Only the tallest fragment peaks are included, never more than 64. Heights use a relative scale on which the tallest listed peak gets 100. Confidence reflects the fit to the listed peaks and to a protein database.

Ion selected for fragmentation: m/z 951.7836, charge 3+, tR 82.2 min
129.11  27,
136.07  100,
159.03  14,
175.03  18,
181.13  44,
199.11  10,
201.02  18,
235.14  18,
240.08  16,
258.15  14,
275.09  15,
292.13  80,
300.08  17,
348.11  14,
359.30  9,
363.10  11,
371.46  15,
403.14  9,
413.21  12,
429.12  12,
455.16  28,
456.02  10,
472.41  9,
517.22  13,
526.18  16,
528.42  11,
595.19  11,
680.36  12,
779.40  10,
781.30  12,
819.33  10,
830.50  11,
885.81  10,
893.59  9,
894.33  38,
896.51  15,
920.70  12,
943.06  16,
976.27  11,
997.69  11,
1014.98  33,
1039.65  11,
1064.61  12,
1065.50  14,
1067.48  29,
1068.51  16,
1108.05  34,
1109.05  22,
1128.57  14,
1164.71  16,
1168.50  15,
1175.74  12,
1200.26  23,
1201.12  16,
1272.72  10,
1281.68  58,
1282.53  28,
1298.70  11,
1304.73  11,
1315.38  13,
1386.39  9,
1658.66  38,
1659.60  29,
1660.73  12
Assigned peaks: y1 (175.03), y3 (403.14), y4 (517.22), y5 (680.36), y6 (781.30), y7 (896.51), y10 (1168.50), y14 (1658.66), y17^2+ (1014.98), y18^2+ (1064.61), y19^2+ (1108.05), y20^2+ (1164.71), y21^2+ (1200.26), y22^2+ (1281.68), b2 (292.13), b3 (455.16), b4 (526.18), b7^2+ (413.21), y22-18^2+ (1272.72), b2-17 (275.09), y15^2+ or b15^2+ (894.33), b9 or y9 (1067.48), immonium Y (136.07), b3 iso1 (456.02), y14 iso1 (1659.60)
Top hit: YQYALSVLEKPMDFTGNDTYNLDR (confidence 99%)
Calculated mass: 2852.3327 Da | Matched intensity: 55% | Backbone bonds with an ion: 14 of 23 | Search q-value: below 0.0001 | Observed mass: 2852.329 Da | Order not shown by the fragments: Y1-Q2, L8-K10, P11-F14, T15-N17, L22-D23

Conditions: Protease used: trypsin. MS instrument: Orbitrap Fusion | fragmentation: HCD. Expect fragment mass errors of up to 0.5 m/z.